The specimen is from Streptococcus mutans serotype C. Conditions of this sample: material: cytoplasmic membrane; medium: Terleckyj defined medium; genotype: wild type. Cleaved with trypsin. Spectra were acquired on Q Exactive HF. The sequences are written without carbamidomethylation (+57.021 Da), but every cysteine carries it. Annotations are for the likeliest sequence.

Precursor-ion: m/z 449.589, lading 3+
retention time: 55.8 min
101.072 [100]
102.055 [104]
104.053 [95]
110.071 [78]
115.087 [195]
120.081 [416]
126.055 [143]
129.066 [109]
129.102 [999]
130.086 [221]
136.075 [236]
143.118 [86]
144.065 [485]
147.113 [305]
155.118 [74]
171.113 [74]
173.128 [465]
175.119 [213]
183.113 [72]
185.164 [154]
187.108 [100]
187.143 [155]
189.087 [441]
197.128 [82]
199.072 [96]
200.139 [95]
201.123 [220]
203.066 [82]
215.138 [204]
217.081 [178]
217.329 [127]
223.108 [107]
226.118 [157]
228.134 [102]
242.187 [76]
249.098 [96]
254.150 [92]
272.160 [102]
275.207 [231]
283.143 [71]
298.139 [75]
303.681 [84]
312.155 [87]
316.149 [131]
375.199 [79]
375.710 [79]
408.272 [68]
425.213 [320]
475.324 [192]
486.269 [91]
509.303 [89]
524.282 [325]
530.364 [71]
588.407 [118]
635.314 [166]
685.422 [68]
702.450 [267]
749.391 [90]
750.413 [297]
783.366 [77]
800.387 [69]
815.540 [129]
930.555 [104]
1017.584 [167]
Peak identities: 147.113 y1 +K, 275.207 y2 +K, 475.324 y4 +SI, 588.407 y5 +L, 702.450 y6 +N, 815.540 y7 +I, 408.272 y7 2+, 930.555 y8 +D, 1017.584 y9 +S, 509.303 y9 2+, 217.081 b2 +DT, 129.102 y1-H2O, 130.086 y1-NH3, 685.422 y6-NH3, 199.072 b2-H2O, 312.155 b3-H2O, 189.087 a2, 298.139 internal LSD-H2O, 316.149 internal LSD
Best hit: DTLSDINLSIKK (confidence 99%)
Modifications: none | Chemical formula: C58H103N15O21 | Theoretical neutral mass: 1345.7453 Da | Backbone bonds with an ion: 9 of 11 | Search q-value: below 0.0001 | Protein: Peptide cleavage/export ABC transporter (IGS65_006450, A0AAX1K0V4) | Protein positions: 542-553 | Observed mass: 1345.745 Da | Order taken from the database: D1-T2, S9-I10